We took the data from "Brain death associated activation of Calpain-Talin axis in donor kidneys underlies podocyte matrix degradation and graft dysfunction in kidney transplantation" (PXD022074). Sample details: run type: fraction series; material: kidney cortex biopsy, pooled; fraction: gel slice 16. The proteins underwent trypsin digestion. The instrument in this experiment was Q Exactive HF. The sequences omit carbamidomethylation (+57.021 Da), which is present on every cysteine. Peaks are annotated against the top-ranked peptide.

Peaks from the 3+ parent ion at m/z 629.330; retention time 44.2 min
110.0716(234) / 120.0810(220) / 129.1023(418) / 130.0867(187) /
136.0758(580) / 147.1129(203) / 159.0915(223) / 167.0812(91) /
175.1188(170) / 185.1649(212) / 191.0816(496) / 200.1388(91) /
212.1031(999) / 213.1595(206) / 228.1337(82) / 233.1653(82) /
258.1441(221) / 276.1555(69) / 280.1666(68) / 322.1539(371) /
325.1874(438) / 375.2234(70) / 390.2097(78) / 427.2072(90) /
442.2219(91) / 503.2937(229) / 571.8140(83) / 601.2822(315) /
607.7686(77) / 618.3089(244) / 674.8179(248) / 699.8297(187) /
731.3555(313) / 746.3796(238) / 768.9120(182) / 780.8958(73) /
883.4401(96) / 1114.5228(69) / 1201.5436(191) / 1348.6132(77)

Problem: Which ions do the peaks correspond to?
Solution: 110.0716 [Imm-H]; 120.0810 [Imm-F]; 129.1023 [y1-18]; 130.0867 [y1-17]; 136.0758 [Imm-Y]; 147.1129 [y1]; 159.0915 [Imm-W]; 258.1441 [y2-18]; 276.1555 [y2]; 322.1539 [a2]; 375.2234 [y3]; 571.8140 [y10^2+]; 607.7686 [b9^2+]; 699.8297 [b11^2+]; 768.9120 [y13^2+]

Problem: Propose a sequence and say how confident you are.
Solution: {"YWKEHHFEGIALVEK": 0.90}
Likely interfering peptide: PNIVLFSGSSHQDLSQR/3 at m/z 628.99, with 175.1188 [y1]; 212.1031 [b2]; 325.1874 [b3]; 390.2097 [y3]; 503.2937 [y4]; 746.3796 [y6]; 883.4401 [y7]; 1114.5228 [y10]